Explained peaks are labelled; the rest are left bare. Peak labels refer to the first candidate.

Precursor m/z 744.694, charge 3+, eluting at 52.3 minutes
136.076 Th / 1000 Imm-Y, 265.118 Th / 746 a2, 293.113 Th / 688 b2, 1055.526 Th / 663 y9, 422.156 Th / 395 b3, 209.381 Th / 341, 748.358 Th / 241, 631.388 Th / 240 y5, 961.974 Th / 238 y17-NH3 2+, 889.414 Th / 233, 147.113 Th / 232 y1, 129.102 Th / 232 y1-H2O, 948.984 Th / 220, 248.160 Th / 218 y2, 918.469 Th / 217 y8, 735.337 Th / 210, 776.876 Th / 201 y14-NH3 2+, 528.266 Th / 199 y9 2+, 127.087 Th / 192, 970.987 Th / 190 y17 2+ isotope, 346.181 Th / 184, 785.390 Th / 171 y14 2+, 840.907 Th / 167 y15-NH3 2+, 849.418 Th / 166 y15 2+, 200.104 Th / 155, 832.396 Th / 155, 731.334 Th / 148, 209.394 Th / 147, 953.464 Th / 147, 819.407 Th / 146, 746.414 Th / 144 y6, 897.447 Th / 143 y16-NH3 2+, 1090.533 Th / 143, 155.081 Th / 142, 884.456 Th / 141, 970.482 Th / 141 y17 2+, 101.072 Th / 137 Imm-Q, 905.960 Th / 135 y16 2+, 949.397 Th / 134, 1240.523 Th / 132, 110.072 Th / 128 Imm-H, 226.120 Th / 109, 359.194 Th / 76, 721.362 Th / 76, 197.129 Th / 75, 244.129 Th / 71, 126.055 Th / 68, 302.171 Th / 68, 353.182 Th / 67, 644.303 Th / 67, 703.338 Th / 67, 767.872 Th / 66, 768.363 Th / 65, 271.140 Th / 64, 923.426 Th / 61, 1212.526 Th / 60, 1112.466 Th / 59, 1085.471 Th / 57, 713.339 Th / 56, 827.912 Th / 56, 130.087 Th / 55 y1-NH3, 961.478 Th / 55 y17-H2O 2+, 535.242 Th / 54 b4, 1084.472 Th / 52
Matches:
* YEELQQ(deam)TAGRHGDDLRNTK: 55%
* YEELQQTAGR(cit)HGDDLRNTK: 40%
Protein match: Keratin, type II cytoskeletal 5 (KRT5, P13647)
Neutral mass: 2231.060 Da

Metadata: The sample material stems from Homo sapiens. Digestion of the proteins employed trypsin. The experiment used HCD for fragmentation.